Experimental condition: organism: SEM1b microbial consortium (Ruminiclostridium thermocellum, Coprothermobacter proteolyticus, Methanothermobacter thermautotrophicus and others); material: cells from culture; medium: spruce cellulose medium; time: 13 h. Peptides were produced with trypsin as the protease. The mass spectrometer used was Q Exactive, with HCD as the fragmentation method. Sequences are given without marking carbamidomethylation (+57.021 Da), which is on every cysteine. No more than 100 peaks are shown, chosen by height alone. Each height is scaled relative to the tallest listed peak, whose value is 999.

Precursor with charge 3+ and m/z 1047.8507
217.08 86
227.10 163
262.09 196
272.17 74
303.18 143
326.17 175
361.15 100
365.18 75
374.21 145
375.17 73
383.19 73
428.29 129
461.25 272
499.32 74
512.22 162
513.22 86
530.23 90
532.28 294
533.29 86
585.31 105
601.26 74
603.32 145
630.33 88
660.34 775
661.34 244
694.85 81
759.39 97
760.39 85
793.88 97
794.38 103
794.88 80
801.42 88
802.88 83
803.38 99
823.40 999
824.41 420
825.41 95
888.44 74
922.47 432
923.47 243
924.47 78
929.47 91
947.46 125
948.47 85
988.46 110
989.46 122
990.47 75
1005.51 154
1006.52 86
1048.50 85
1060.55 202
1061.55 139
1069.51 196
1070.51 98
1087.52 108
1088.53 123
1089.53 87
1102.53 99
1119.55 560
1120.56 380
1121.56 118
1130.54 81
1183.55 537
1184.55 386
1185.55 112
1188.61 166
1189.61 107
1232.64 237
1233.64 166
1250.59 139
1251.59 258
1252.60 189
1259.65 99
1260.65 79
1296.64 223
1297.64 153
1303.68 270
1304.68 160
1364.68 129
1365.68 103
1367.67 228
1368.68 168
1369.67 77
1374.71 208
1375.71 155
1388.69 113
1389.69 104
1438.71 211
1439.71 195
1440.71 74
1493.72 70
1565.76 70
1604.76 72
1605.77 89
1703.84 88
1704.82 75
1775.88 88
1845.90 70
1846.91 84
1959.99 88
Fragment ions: 303.18 -> y3+, 374.21 -> y4+, 461.25 -> y5+, 532.28 -> y6+, 603.32 -> y7+, 660.34 -> y8+, 823.40 -> y9+, 922.47 -> y10+, 1069.51 -> y11+, 1183.55 -> y12+, 1296.64 -> y13+, 1367.67 -> y14+, 1438.71 -> y15+, 585.31 -> b5+, 947.46 -> b9+, 1060.55 -> b10+, 1188.61 -> b11+, 1259.65 -> b12+, 630.33 -> b12++, 1388.69 -> b13+, 694.85 -> b13++, 1604.76 -> b15+, 802.88 -> b15++, 1703.84 -> b16+, 1845.90 -> b18+, 1005.51 -> y11-CH4SO+, 1119.55 -> y12-CH4SO+, 1232.64 -> y13-CH4SO+, 1303.68 -> y14-CH4SO+, 1374.71 -> y15-CH4SO+, 793.88 -> b15-H2O++, 217.08 -> int(ES), 227.10 -> int(PE), 262.09 -> int(NM[+15.9949]), 326.17 -> int(PEV), 361.15 -> int(NM[+15.9949]V), 375.17 -> int(INM[+15.9949]), 383.19 -> int(PEVG), 533.29 -> y6+ isotope, 661.34 -> y8+ isotope, 794.38 -> b15-H2O++ isotope, 794.88 -> b15-H2O++ 2nd isotope, 803.38 -> b15++ isotope, 824.41 -> y9+ isotope, 825.41 -> y9+ 2nd isotope, 923.47 -> y10+ isotope, 924.47 -> y10+ 2nd isotope, 948.47 -> b9+ isotope, 1006.52 -> y11-CH4SO+ isotope, 1061.55 -> b10+ isotope, 1070.51 -> y11+ isotope, 1120.56 -> y12-CH4SO+ isotope, 1121.56 -> y12-CH4SO+ 2nd isotope, 1184.55 -> y12+ isotope, 1185.55 -> y12+ 2nd isotope, 1189.61 -> b11+ isotope, 1233.64 -> y13-CH4SO+ isotope, 1260.65 -> b12+ isotope, 1297.64 -> y13+ isotope, 1304.68 -> y14-CH4SO+ isotope, 1368.68 -> y14+ isotope, 1369.67 -> y14+ 2nd isotope, 1375.71 -> y15-CH4SO+ isotope, 1389.69 -> b13+ isotope, 1439.71 -> y15+ isotope, 1440.71 -> y15+ 2nd isotope, 1605.77 -> b15+ isotope, 1846.91 -> b18+ isotope
First choice: KMPEVGGTFIQAESEVAAINM[+15.9949]VYGAASAGAR (confidence 0.99)
Chemical formula: C135H217N37O45S2
Backbone bonds with an ion: 20 of 30
Protein match: Pyruvate flavodoxin/ferredoxin oxidoreductase domain protein (Cthe_0866, A3DDS1)
Precursor neutral mass: 3140.530 Da
Order not fixed by the main ion series: K1-V5, G6-F9, S14-E15, G29-R31